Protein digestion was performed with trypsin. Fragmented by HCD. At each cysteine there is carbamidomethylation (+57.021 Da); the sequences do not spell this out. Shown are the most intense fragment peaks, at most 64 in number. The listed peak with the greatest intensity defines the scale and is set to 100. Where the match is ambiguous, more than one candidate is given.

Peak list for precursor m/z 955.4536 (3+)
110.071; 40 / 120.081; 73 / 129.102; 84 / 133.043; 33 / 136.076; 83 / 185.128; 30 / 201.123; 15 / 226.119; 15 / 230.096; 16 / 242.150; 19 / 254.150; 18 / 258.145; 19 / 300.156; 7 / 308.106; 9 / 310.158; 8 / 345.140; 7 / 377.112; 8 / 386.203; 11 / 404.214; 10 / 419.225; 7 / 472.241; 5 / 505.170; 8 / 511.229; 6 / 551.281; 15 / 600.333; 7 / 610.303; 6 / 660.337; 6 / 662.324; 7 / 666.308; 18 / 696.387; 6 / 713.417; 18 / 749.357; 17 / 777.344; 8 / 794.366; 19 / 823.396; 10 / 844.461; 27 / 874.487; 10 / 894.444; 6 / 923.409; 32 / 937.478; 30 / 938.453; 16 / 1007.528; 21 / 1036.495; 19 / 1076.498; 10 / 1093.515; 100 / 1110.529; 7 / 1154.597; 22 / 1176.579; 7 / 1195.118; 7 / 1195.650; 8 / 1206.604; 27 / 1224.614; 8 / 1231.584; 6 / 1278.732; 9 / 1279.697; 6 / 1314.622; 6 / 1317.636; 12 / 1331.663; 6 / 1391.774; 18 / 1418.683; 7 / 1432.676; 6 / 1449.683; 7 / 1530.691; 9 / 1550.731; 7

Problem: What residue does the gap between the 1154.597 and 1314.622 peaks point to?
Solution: A difference of 160.025 is observed; it matches cysteine (C) with carbamidomethylation, residue mass 160.031.

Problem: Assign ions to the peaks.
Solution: 404.21: y3+ | 551.28: y4+ | 666.31: y5+ | 794.37: y6+ | 923.41: y7+ | 1036.50: y8+ | 1093.52: y9+ | 1206.60: y10+ | 1449.68: y12+ | 1550.73: y13+ | 185.13: b2+ | 472.24: b5+ | 600.33: b6+ | 713.42: b7+ | 844.46: b8+ | 1007.53: b9+ | 1154.60: b10+ | 1314.62: b11+ | 1530.69: b13+ | 129.10: y1-H2O+ | 258.15: y2-NH3+ | 386.20: y3-H2O+ | 777.34: y6-NH3+ | 1076.50: y9-NH3+ | 1317.64: y11-NH3+ | 254.15: b3-H2O+ | 696.39: b7-NH3+ | 1432.68: precursor++ | 242.15: int(QL) | 300.16: int(GLE) | 308.11: int(FC) | 345.14: int(TDQ) | 377.11: int(CTD) | 505.17: int(CTDQ) | 120.08: immonium F | 133.04: immonium C(cam) | 136.08: immonium Y

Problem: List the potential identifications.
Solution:
1. LASAEKLMYFCTDQLGLEQDFEQK, probability 99%

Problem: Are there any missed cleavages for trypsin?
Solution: 1, namely after K6.